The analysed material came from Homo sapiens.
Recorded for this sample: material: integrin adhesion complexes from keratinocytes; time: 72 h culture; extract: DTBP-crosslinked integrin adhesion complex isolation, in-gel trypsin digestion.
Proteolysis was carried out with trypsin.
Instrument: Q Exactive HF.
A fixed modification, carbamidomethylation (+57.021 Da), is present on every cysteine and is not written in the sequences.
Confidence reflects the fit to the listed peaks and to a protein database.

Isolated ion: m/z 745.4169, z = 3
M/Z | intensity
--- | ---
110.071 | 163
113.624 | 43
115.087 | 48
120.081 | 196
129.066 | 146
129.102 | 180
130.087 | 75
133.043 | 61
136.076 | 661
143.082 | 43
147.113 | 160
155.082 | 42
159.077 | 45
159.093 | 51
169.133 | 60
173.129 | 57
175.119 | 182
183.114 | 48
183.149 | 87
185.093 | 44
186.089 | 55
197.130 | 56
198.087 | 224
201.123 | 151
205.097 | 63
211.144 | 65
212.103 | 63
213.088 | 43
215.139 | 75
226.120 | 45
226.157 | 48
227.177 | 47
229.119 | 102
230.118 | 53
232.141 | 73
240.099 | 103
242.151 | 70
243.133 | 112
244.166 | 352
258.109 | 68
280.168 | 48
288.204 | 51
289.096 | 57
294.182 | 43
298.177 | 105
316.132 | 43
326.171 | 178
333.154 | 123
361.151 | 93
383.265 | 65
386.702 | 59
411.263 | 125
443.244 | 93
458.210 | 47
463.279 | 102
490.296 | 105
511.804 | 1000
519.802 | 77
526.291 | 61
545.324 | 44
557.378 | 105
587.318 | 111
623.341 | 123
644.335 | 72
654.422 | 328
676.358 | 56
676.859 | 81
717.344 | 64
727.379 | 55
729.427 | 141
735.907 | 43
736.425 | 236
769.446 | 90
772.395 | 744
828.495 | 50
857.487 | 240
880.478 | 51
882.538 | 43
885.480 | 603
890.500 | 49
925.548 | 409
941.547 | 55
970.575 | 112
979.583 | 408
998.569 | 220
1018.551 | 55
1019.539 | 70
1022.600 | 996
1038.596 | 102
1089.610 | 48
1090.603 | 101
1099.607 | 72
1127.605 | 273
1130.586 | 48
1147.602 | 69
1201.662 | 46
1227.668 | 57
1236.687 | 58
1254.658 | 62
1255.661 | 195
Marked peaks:
| m/z | ion |
|---|---|
| 147.113 | y1 +K |
| 244.166 | y2 +P |
| 654.422 | y6 |
| 769.446 | y7 +D |
| 882.538 | y8 +L |
| 979.583 | y9 +P |
| 490.296 | y9++ |
| 1236.687 | y11 +EQ |
| 587.318 | b5 |
| 644.335 | b6 +G |
| 772.395 | b7 +Q |
| 386.702 | b7++ |
| 885.480 | b8 +I |
| 443.244 | b8++ |
| 998.569 | b9 +L |
| 1127.605 | b10 +E |
| 1255.661 | b11 +Q |
| 676.859 | b12++ +P |
| 129.102 | y1-H2O |
| 130.087 | y1-NH3 |
| 226.157 | y2-H2O |
| 545.324 | y10-H2O++ |
| 880.478 | y16-NH3++ |
| 857.487 | a8 |
| 970.575 | a9 |
| 1099.607 | a10 |
| 1227.668 | a11 |
| 280.168 | internal PSL-H2O |
| 298.177 | internal PSL |
| 326.171 | internal PLD |
| 411.263 | internal PSLI |
| 623.341 | internal PLDPSL |
Putative peptide: RITSEGQILEQPLDPSLIPK
P(correct): 99%
Calculated mass: 2233.2318 Da; Explained intensity: 40%; Backbone bonds with an ion: 12 of 19; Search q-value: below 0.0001; Source protein: Coiled-coil domain-containing protein 80 (CCDC80, Q76M96); Location: 202-221; Species: Homo sapiens